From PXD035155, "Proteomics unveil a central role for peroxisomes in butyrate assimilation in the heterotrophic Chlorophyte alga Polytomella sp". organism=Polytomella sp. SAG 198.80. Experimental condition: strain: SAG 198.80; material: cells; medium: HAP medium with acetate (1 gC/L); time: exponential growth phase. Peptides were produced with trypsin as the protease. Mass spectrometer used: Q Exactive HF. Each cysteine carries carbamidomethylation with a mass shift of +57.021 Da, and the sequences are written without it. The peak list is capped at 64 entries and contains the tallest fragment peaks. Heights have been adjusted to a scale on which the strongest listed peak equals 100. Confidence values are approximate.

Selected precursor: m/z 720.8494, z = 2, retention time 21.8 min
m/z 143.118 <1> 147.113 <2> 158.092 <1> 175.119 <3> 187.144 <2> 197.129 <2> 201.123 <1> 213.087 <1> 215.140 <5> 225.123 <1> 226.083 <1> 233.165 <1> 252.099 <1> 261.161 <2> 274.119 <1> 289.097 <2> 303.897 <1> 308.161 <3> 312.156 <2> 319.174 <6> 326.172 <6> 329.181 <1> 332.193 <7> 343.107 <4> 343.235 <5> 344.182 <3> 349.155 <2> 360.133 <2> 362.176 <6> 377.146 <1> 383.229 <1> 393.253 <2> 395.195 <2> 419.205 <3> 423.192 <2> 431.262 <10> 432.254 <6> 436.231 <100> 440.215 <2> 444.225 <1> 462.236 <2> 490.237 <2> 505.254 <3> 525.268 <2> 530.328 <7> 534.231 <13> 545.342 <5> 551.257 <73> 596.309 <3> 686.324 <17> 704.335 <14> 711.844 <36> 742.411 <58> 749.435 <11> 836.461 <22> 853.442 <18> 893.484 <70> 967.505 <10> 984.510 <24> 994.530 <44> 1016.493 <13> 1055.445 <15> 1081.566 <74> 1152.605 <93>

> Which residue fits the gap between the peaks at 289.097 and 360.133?
The separation is 71.036, consistent with alanine (A) at residue mass 71.037.

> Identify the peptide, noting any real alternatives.
QCASTGSGFLISGR
Confidence in the match: 99%
Runners-up: nothing close

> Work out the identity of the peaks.
1152.605 is y12, 1081.566 is y11, 893.484 is y9, 994.530 is y10, 711.844 is p-H2O²⁺, 836.461 is y8, 749.435 is y7, 319.174 is y3, 432.254 is y4, 545.342 is y5, 343.107 is b3-NH3, 175.119 is y1, 289.097 is b2, 360.133 is b3, 261.161 is internal FL, 201.123 is internal IS, 233.165 is internal FL-CO, 158.092 is y1-NH3
Likely co-fragmented peptide: ELTLNQPDVVNAK, charge 2, m/z 720.89; its peaks: 147.113 is y1, 332.193 is y3, 344.182 is b3, 431.262 is y4, 530.328 is y5, 742.411 is y7, 984.510 is y9